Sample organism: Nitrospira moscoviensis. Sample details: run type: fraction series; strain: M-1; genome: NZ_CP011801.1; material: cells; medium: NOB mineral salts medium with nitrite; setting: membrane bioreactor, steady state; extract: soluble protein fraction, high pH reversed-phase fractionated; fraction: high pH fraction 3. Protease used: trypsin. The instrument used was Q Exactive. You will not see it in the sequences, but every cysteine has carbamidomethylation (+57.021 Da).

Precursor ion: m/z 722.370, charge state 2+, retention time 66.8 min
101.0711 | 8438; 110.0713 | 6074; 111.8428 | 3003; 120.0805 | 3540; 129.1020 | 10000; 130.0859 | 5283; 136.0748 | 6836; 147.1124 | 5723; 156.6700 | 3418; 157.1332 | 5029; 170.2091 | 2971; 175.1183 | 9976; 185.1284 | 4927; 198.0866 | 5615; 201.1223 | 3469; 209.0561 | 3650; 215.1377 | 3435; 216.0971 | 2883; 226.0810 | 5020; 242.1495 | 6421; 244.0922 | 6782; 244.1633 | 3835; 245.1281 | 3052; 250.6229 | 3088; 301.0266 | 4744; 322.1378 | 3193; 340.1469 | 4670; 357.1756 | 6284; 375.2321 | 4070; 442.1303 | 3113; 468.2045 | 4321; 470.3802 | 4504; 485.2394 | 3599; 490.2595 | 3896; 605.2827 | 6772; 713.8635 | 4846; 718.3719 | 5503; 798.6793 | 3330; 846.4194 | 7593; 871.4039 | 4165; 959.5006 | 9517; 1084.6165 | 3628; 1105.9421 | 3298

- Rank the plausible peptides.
  QDLQIQLDDLSR
Confidence: secure, 99%

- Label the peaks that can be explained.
  a1 101.0711, y1 175.1183, internal LS 201.1223, a2 216.0971, b2-18 226.0810, internal LQ 242.1495, b2 244.0922, y2-17 245.1281, b3-17 340.1469, b3 357.1756, y3 375.2321, b4-17 468.2045, b4 485.2394, y4 490.2595, y5 605.2827, p-17^2 713.8635, y6 718.3719, y7 846.4194, y8 959.5006

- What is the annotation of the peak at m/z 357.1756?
  You are looking at b3 at m/z 357.1756, which corresponds to the first 3 residues (QDL), charge 1+.